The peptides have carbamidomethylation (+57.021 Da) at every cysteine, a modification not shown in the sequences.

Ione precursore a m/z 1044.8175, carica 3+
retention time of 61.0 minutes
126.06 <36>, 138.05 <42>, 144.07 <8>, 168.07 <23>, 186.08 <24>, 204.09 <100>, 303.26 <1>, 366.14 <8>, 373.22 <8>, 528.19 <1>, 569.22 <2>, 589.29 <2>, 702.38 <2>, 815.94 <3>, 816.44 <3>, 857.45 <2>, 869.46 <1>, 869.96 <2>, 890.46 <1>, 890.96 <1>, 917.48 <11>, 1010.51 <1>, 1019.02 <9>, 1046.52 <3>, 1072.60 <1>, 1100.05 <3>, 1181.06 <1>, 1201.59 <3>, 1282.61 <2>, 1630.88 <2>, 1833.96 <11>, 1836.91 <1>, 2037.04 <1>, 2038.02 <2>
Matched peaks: 373.22 (y3 +PTR) | 589.29 (y5 +TD) | 702.38 (y6 +I) | 1072.60 (y10) | 138.05 (HexNAc fragment) | 144.07 (HexNAc fragment) | 168.07 (HexNAc-2H2O) | 186.08 (HexNAc-H2O) | 204.09 (HexNAc) | 366.14 (HexHexNAc) | 528.19 (Hex2HexNAc) | 815.94 (Y0^2) | 917.48 (Y1^2) | 1019.02 (Y2^2) | 1100.05 (Y3^2) | 1181.06 (Y4^2) | 1630.88 (Y0) | 1833.96 (Y1) | 2037.04 (Y2) | 816.44 (Y0^2+i)
ID: GKAN(+1501.56)STGTLVITDPTR
Confidence in the match: probable, 90%
Modifications: an N-glycan of composition HexNAc5Hex3 on N4
Molecular formula: C126H214N26O65
Precursor mass error: +2.1 ppm
Intensity explained: 82%
Backbone bonds with an ion: 4 of 15
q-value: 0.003
Protein match: Contactin-1 (CNTN1, Q12860)
Residues: 491-506

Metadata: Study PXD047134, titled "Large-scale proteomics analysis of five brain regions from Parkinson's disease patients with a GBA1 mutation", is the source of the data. Organism(s): Homo sapiens. Sample conditions: material: brain tissue; clinical group: idiopathic Parkinson's disease. Peptides were generated by digestion with trypsin. Precursors were fragmented using HCD; instrument: Q Exactive HF.